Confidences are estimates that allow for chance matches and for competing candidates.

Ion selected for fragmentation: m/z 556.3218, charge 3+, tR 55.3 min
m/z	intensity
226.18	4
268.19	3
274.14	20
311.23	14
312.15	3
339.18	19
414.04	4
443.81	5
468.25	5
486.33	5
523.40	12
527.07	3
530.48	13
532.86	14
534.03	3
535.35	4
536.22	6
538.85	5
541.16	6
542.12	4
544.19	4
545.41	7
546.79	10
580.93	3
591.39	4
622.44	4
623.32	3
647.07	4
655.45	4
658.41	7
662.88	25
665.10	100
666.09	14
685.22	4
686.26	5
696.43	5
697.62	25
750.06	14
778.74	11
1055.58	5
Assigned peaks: 274.14 y2; 486.33 y4; 523.40 y9²⁺; 580.93 y10²⁺; 665.10 y12²⁺; 750.06 y14²⁺; 532.86 y15³⁺; 226.18 b3; 339.18 b4; 622.44 b7; 591.39 b12²⁺; 697.62 b14²⁺; 468.25 y4-H2O; 311.23 a4 or y8-H2O³⁺
Peptide: APGLPADPIIVHPDVR
ID confidence: 99%
Mods: none
Elemental formula: C76H123N21O21
Monoisotopic mass: 1665.9202 Da
Precursor error: +14.0 ppm
Bond coverage: 8 of 15
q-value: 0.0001
Order not fixed by the main ion series: P5-A6, P8-H12, P13-D14, V15-R16

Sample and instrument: Recorded for this sample: organism: Azotobacter chroococcum; strain: NCIMB 8003; material: cells. The digesting enzyme was trypsin. How were the spectra acquired? On Orbitrap Fusion, using CID. Low-resolution MS/MS; allow 0.5 m/z on fragment masses.